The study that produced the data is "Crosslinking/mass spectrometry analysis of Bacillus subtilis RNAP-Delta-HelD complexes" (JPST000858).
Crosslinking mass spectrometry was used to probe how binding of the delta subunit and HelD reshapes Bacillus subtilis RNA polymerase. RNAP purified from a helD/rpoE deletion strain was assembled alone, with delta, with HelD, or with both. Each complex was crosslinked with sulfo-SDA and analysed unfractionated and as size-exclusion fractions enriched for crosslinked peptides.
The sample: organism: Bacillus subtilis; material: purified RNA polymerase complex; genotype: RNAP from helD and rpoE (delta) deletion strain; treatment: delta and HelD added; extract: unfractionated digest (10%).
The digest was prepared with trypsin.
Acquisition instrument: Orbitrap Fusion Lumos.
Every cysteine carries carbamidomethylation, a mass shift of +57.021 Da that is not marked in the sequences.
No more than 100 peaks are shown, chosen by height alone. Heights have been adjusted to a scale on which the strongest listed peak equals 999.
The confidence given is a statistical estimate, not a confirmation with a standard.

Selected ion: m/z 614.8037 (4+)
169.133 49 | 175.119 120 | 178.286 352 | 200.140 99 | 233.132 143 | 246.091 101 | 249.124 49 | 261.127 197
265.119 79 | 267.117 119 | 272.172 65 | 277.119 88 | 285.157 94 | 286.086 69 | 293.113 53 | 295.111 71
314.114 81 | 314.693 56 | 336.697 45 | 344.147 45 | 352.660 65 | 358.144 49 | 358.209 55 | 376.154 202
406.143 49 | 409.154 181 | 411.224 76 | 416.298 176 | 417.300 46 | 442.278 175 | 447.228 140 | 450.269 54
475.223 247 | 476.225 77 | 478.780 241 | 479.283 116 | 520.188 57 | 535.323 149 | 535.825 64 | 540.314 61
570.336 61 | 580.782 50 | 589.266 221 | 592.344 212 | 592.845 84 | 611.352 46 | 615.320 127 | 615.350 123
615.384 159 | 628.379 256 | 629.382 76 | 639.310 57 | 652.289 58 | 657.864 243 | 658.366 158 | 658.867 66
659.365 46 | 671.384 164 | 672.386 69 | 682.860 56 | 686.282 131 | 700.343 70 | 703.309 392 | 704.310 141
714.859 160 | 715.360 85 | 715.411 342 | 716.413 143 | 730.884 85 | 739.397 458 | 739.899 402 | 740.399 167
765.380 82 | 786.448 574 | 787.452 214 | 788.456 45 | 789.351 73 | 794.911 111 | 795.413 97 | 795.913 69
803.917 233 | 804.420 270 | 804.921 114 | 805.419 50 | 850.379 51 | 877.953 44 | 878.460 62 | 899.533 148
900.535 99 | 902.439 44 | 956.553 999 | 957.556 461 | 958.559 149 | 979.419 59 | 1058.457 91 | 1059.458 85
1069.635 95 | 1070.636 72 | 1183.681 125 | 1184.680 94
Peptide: M(ox)LDVNNFEYMNIGLASPDKIR - 0.99
Mods: oxidation on M1
Error: -0.8 ppm
Cleavages seen: 17 of 20
Measured neutral mass: 2455.186 Da
Assigned peaks:
- y9, 956.55
- y7, 786.45
- y9 13C, 957.56
- y13++, 739.40
- y13++ 13C, 739.90
- b6, 703.31
- y6, 715.41
- y14++ 13C, 804.42
- y5, 628.38
- b4, 475.22
- y12++, 657.86
- y9++, 478.78
- y14++, 803.92
- b5, 589.27
- y7 13C, 787.45
- y11++, 592.34
- b3, 376.15
- b2, 261.13
- YMN internal, 409.15
- y3, 416.30
- y13++ 13C2, 740.40
- y12++ 13C, 658.37
- y10++, 535.32
- y9 13C2, 958.56
- y8, 899.53
- y6 13C, 716.41
- a2, 233.13
- b6 13C, 704.31
- a4, 447.23
- b6-NH3, 686.28
- y11, 1183.68
- y1, 175.12
- YM-CO internal, 267.12
- y9++ 13C, 479.28
- y14++ 13C2, 804.92
- y14-H2O++, 794.91
- MN internal, 246.09
- y3-NH3++, 200.14
- y8 13C, 900.54
- y14-H2O++ 13C, 795.41
- y10, 1069.64
- NIG internal, 285.16
- y11 13C, 1184.68
- FE internal, 277.12
- y13-NH3++, 730.88
- y11++ 13C, 592.85
- EY-CO internal, 265.12
- b4 13C, 476.23
- b4-CH4SO, 411.22
- y5 13C, 629.38
- y10 13C, 1070.64
- YM internal, 295.11
- y14-H2O++ 13C2, 795.91
- y12++ 13C2, 658.87
- y10++ 13C, 535.83
- b8, 979.42
- b6-CH4SO, 639.31
- y5++, 314.69
- y6++, 358.21
- y8++, 450.27
- EY internal, 293.11
- b7, 850.38
- y14++ 13C3, 805.42
- FE-CO internal, 249.12
- b3-H2O, 358.14
- y3 13C, 417.30
- y5-NH3, 611.35
- y12++ 13C3, 659.37
- y7 13C2, 788.46